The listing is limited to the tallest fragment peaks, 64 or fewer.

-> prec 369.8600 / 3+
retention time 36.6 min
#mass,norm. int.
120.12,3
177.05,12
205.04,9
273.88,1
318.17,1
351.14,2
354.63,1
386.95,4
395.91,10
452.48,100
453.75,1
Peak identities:
395.91  y7++
452.48  y8++ +L
205.04  b2 +GF
386.95  y7-H2O++
177.05  a2
120.12  imm F
Sequence: GFLEDGDKVK [strong, 90%]
PTMs: none; Calculated monoisotopic mass: 1106.5608 Da; Bonds covered: 2 of 9; Precursor neutral mass: 1106.558 Da; Stretches of unproven order: G1-F2, E4-K10

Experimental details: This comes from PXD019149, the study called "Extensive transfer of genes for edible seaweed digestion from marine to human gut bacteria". The sample was sourced from Bacteroides thetaiotaomicron. Sample conditions: strain: 3731. The sample was digested using trypsin. Mass spectrometer: LTQ Orbitrap Classic. Fragmentation method: CID. Fragment masses are of low resolution, good to about 0.5 m/z.